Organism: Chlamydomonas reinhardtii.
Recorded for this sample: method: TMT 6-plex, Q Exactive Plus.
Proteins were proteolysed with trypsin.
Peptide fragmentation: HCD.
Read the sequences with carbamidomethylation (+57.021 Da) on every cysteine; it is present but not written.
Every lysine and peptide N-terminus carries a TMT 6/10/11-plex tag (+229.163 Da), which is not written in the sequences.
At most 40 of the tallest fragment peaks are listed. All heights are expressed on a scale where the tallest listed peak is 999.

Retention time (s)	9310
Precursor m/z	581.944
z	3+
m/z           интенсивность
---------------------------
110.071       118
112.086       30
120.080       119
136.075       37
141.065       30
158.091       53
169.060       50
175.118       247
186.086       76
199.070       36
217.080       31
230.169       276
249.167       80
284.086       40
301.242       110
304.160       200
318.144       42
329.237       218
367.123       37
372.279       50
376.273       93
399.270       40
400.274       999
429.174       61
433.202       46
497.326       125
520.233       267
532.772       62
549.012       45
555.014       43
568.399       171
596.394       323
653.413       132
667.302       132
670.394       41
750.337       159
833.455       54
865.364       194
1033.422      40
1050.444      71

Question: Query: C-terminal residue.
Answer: Arginine, symbol R.

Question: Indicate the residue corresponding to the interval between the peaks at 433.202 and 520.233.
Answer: Gap of 87.031 observed, consistent with residue mass 87.032 for serine (S).

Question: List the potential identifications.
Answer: VAPVGQDT[Phospho]FSEER, probability 99%

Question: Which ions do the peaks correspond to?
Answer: {"400.274": "b2", "596.394": "b4", "230.169": "cleaved tag", "520.233": "y4", "175.118": "y1", "329.237": "b1", "304.160": "y2", "865.364": "y7-H3PO4", "568.399": "a4", "750.337": "y6-H3PO4", "653.413": "b5", "667.302": "y5", "497.326": "b3", "120.080": "F immonium", "301.242": "a1", "186.086": "int(GQ)", "1050.444": "y9-H3PO4", "158.091": "y1-NH3", "372.279": "a2", "433.202": "y3", "199.070": "int(SE-H2O)", "217.080": "int(SE)", "112.086": "R-NH3 immonium"}

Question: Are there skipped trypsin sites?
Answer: There are none.

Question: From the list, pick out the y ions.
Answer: y1, y2, y3, y4 and y5.

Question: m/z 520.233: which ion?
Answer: Peak at m/z 520.233, assigned y4: the last 4 residues (SEER), charge 1+.